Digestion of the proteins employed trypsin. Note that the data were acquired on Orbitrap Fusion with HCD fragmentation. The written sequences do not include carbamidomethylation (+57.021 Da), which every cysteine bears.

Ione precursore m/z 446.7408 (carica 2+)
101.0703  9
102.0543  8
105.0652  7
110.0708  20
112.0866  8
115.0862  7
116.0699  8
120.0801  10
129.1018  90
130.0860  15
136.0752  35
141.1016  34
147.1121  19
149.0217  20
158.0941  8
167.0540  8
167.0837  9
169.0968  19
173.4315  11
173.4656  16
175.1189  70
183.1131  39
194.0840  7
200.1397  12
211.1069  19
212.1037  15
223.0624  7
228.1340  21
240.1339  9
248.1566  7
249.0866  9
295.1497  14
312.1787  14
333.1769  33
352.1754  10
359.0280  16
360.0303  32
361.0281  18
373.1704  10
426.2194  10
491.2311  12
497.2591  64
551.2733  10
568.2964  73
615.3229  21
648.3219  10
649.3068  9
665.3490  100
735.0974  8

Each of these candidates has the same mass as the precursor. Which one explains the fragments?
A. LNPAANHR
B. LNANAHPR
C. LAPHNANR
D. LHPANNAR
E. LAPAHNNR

Select A (LNPAANHR). b and y ions that find a matching peak: 8 for A, 4 for B, 1 for C, 1 for D and 1 for E.

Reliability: firm, 99%
Ion assignments:
y6: 665.35
y5: 568.30
y1: 175.12
y4: 497.26
internal PA-CO: 141.10
y6²⁺: 333.18
b2: 228.13
imm H: 110.07
internal PA: 169.10
b2-NH3: 211.11
internal NP: 212.10
y2-NH3: 295.15
y2: 312.18
a2: 200.14
y5-NH3: 551.27
y6-NH3: 648.32
y3: 426.22
internal PAA: 240.13
y1-NH3: 158.09
imm R-NH3: 112.09